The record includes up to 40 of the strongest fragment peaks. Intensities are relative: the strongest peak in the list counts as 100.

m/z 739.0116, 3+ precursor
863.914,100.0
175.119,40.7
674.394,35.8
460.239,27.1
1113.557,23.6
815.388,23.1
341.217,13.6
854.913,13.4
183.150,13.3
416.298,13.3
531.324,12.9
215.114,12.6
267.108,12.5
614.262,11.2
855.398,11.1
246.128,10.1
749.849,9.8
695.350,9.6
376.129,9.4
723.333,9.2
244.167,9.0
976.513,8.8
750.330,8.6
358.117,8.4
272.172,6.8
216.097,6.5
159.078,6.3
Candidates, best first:
1. GGTC[+57.0215]IPIQC[+57.0215]DHSKDDDIKR, 0.99
Calculated mass: 2214.0158 Da
Precursor mass error: -1.3 ppm
Share of listed intensity explained: 64%
Cleavages seen: 9 of 18
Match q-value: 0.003
Measured neutral mass: 2214.013 Da
Stretches of unproven order: G1-T3, I7-D10, S12-D15, I17-K18
Fragment matches:
159.078: internal GT
175.119: y1
216.097: b3
358.117: b4-H2O
376.129: b4
416.298: y3
531.324: y4
614.262: internal PIQC[+57.0215]D
750.330: y12-NH3++
815.388: y13++
854.913: y14-H2O++
855.398: y14-NH3++
863.914: y14++
976.513: y8
1113.557: y9

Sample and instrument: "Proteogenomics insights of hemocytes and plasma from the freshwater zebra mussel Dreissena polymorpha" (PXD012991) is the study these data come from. The analysed material came from Dreissena polymorpha. Digestion of the proteins employed trypsin. Measurements were performed with Q Exactive as the instrument.